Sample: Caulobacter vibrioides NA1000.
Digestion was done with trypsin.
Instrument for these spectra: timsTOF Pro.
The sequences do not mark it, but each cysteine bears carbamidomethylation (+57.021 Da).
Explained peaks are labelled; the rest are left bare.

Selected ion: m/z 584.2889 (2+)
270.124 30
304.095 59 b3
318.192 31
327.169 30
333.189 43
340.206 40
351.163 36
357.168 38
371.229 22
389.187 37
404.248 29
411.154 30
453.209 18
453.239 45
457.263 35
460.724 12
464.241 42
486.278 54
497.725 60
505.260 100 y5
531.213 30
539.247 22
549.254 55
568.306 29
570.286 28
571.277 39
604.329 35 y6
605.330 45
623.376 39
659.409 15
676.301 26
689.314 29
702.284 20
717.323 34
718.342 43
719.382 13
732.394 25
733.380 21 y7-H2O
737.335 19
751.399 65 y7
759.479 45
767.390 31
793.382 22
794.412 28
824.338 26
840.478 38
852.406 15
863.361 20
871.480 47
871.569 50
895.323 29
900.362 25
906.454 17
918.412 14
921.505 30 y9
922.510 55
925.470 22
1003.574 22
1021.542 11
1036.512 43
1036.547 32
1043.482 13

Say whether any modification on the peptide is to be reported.
No, none.

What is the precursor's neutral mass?
1166.563 Da, which is the difference m/z − 1.00728 multiplied by 2.

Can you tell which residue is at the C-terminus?
Lysine, written K.

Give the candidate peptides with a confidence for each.
MDGLFVDSVGK (secure)

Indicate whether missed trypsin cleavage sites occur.
No.

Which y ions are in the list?
y5, y6, y7 and y9.

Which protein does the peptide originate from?
Lipopolysaccharide export system ATP-binding protein LptB (CCNA_03714, A0A0H3CCX7), residues 8 to 18.

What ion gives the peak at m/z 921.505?
The ion y9 accounts for m/z 921.505: the last 9 residues (GLFVDSVGK), charge 1+.